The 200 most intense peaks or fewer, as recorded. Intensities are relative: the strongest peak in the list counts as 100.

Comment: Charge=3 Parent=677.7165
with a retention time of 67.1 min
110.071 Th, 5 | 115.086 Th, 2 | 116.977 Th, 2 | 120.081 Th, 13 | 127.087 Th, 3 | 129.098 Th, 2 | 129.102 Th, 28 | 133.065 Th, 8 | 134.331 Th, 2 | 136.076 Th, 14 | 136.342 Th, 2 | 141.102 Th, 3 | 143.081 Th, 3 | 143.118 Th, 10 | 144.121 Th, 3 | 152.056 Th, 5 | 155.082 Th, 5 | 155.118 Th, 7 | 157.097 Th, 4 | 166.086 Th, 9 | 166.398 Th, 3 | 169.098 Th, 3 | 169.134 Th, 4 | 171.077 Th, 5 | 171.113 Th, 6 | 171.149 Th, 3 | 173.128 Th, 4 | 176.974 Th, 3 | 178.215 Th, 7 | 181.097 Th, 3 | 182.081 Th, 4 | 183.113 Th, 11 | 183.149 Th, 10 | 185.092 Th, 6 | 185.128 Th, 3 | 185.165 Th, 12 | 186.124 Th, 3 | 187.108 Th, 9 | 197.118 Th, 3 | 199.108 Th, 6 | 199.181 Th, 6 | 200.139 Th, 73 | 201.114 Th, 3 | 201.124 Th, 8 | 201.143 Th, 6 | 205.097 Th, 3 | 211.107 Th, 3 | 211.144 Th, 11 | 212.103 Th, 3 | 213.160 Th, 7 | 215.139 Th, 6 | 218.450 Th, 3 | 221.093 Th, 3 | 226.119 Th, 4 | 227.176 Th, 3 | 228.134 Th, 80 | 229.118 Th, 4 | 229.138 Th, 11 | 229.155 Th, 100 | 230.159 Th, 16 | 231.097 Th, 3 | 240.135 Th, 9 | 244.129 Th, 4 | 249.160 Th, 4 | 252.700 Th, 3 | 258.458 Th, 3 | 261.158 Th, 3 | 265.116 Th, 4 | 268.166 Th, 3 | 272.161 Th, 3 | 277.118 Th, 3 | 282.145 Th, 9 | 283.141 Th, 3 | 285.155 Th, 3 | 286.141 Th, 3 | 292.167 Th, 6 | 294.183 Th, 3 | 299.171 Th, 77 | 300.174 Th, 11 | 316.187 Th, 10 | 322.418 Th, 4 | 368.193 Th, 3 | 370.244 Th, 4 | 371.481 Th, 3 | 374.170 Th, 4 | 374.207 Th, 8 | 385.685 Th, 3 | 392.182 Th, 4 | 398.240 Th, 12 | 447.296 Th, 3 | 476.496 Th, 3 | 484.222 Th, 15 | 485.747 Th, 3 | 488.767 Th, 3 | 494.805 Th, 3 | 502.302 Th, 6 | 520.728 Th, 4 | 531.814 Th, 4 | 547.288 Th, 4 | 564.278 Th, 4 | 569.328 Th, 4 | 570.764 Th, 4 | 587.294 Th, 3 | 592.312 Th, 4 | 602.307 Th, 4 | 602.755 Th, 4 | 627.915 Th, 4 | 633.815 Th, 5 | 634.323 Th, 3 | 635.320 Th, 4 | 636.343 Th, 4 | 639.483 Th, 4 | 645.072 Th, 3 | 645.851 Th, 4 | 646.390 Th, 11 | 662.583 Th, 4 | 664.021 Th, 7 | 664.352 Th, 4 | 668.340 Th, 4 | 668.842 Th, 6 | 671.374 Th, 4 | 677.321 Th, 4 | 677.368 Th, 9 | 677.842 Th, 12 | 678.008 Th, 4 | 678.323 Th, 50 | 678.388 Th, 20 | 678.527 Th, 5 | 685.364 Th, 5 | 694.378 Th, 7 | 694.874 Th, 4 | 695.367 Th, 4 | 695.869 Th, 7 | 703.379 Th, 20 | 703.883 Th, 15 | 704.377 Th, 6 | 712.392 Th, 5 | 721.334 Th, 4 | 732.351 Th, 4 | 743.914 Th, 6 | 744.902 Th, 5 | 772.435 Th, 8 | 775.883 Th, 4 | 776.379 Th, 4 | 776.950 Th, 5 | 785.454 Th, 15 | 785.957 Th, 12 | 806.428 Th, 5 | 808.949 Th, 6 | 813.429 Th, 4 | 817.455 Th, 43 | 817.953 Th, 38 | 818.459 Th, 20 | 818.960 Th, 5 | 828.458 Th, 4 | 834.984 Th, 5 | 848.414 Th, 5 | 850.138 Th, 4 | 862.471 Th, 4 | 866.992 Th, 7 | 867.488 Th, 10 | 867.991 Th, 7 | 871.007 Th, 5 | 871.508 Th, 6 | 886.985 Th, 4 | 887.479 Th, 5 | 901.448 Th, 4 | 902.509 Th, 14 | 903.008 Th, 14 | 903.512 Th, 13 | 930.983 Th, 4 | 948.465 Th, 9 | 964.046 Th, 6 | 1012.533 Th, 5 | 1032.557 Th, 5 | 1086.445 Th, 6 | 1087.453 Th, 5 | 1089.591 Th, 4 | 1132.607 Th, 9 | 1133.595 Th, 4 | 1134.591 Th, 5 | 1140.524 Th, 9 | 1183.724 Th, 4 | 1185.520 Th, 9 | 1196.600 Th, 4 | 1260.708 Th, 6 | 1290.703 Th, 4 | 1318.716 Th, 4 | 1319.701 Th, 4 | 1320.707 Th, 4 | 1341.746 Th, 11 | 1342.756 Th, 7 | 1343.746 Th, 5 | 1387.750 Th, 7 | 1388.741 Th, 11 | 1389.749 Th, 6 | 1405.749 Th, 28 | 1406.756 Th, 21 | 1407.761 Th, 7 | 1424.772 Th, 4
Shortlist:
1. NLAVPLYKNGVKIM(+15.99)GTSPL (confidence 99%)
Calculated mass: 2030.1234 Da
Share of listed intensity explained: 52%
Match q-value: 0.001
Protein match: Carbamoyl-phosphate synthase [ammonia], mitochondrial (CPS1, P31327)
Position in protein: 1063-1081
Residues whose order the peaks leave open: N1-L2, P5-L6, N9-V11, K12-T16, P18-L19
Marked peaks: 129.10 internal GV-CO | 136.08 imm(Y) | 143.12 internal AV-CO | 144.12 internal AV-CO isotope | 157.10 internal GV | 171.11 internal AV | 185.09 internal SP | 185.13 internal LA | 200.14 a2 | 201.14 a2 isotope | 211.11 b2-NH3 | 211.14 y2-H2O | 228.13 b2 | 229.14 b2 isotope | 229.16 y2 | 230.16 y2 isotope | 268.17 internal AVP | 282.15 b3-NH3 | 286.14 internal TSP | 292.17 internal YK | 299.17 b3 | 300.17 b3 isotope | 316.19 y3 | 370.24 a4 | 374.21 internal PLY | 398.24 b4 | 502.30 internal PLYK | 703.38 y13-H2O 2+ | 703.88 y13-H2O 2+ isotope | 712.39 y13 2+ | 785.45 y15-CH4SO 2+ | 785.96 y15-CH4SO 2+ isotope | 808.95 y15-NH3 2+ | 817.46 y15 2+ | 817.95 y15 2+ isotope | 818.46 y15 2+ 2nd isotope | 818.96 y15 2+ 3rd isotope | 834.98 y16-CH4SO 2+ | 862.47 y8 | 866.99 y16 2+ | 867.49 y16 2+ isotope | 867.99 y16 2+ 2nd isotope | 902.51 y17 2+ | 903.01 y17 2+ isotope | 903.51 y17 2+ 2nd isotope | 1132.61 y11 | 1260.71 y12 | 1405.75 y13-H2O | 1406.76 y13-H2O isotope | 1407.76 y13-H2O 2nd isotope

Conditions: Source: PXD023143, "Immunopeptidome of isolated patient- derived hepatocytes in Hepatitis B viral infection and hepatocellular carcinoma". Biological source: Homo sapiens. Sample details: extract: HLA-I bound peptides (immunoprecipitation). Keep in mind that nobody digested this sample with a protease before measuring it. How were the spectra acquired? On Orbitrap Fusion Lumos, using HCD.